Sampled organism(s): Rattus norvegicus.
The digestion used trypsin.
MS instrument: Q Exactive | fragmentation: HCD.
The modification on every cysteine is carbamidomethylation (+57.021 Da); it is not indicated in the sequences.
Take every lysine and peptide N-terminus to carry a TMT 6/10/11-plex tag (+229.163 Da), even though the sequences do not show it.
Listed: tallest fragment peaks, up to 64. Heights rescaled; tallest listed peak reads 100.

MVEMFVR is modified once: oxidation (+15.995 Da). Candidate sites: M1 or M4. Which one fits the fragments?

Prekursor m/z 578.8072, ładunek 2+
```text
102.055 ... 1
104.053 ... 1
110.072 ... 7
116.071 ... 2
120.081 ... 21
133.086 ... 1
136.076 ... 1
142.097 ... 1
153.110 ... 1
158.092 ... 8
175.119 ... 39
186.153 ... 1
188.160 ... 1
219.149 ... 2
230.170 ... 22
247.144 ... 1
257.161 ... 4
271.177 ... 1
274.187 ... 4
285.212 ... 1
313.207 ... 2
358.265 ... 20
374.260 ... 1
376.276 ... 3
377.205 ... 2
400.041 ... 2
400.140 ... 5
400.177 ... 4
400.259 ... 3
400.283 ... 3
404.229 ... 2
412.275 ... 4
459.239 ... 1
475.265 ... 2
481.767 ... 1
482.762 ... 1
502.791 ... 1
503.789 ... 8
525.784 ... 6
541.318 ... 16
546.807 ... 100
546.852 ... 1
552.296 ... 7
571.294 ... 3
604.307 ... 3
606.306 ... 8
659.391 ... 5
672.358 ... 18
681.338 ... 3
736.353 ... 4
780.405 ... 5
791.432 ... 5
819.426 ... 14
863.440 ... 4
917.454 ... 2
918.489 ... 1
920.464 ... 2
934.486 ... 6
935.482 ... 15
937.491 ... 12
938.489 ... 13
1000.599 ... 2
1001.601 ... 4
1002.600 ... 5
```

The modified site is M1, giving M[Oxidation]VEMFVR. A fit to y4 at 552.296, y5 at 681.338 and y6 at 780.405 is obtained with M1 and not with M4.

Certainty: 0.99
Explained peaks:
  102.055 imm(E)
  104.053 imm(M)
  120.081 imm(F)
  158.092 y1-17
  175.119 y1
  230.170 cleaved tag
  257.161 y2-17
  274.187 y2
  377.205 b1
  404.229 y3-17
  412.275 b2-64
  541.318 b3-64
  546.807 precursor-64(2+)
  552.296 y4
  672.358 b4-64
  681.338 y5
  736.353 b4
  780.405 y6
  819.426 b5-64
  918.489 b6-64